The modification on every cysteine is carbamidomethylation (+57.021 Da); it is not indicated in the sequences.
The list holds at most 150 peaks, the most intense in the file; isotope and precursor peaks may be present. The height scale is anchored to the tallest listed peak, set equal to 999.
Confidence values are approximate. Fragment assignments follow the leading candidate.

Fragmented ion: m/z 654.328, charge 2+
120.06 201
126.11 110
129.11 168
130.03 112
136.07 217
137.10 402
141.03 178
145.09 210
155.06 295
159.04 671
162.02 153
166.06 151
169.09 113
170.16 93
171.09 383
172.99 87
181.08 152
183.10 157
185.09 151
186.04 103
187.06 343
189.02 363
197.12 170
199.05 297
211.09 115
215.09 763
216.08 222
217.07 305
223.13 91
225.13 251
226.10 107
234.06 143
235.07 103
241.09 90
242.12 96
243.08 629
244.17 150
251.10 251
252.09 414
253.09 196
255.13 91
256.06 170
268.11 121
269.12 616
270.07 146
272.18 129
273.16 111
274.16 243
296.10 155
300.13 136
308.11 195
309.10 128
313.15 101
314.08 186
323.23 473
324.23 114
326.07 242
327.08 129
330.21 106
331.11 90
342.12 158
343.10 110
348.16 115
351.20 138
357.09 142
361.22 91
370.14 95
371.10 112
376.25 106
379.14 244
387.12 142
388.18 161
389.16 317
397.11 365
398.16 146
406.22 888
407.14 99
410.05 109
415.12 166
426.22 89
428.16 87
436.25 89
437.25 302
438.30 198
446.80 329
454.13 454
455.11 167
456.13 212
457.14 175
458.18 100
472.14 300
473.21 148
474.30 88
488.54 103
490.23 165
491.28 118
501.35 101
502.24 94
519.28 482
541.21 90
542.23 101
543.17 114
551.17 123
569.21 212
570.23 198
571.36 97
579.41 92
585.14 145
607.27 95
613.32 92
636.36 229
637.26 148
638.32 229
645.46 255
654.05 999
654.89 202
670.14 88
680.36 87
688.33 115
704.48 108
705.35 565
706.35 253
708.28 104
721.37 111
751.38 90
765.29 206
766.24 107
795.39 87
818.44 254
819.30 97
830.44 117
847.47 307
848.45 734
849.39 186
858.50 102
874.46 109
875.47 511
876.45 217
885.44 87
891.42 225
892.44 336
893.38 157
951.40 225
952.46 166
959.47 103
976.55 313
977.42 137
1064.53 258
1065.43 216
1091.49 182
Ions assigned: 155.06 -> y1 | 269.12 -> y2 | 406.22 -> y3 | 519.28 -> y4 | 705.35 -> y5 | 818.44 -> y6 | 875.47 -> y7 | 976.55 -> y8 | 1091.49 -> y9 | 217.07 -> b2 | 490.23 -> b5 | 137.10 -> y1-H2O | 251.10 -> y2-H2O | 388.18 -> y3-H2O | 199.05 -> b2-H2O | 314.08 -> b3-H2O | 415.12 -> b4-H2O | 472.14 -> b5-H2O | 189.02 -> a2 | 645.46 -> precursor-H2O^2 | 159.04 -> immonium W | 407.14 -> y3 iso1 | 706.35 -> y5 iso1 | 819.30 -> y6 iso1 | 876.45 -> y7 iso1 | 977.42 -> y8 iso1
Candidate: ESDTGLWLHNK[Label:13C(6)15N(2)]
P(correct): 0.99
Also possible: n/a
Modified residues: a heavy SILAC label on K11
Monoisotopic mass: 1306.6397 Da

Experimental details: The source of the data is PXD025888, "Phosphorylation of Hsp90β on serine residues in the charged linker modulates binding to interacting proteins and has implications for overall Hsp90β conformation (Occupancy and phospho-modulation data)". Derived from Homo sapiens. These spectra were measured on Orbitrap Fusion. Fragment masses are of low resolution, good to about 0.5 m/z.